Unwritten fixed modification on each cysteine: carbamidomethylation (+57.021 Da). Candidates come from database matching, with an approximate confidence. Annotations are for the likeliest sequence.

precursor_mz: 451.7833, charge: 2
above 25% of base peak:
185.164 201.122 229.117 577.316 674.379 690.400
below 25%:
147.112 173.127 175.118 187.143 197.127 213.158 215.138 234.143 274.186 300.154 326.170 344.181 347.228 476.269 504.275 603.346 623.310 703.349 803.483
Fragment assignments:
- y1 +K, 147.11
- y2 +S, 234.14
- y3 +L, 347.23
- y4 +E, 476.27
- y5 +T, 577.32
- y6 +I, 690.40
- y7 +I, 803.48
- b2 +VI, 213.16
- a2, 185.16
- internal-LS-CO, 173.13
- internal-IT-CO, 187.14
- internal-IT-H2O, 197.13
- internal-LS, 201.12
- internal-IT, 215.14
- internal-ITE-H2O, 326.17
- internal-ITE, 344.18
Top candidate: VIITELSK (confidence 99%)
Calculated mass: 901.5484 Da
Precursor error: +4.0 ppm
Matched intensity: 70%
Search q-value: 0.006

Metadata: The proteins were cleaved with trypsin. Recorded on Q Exactive.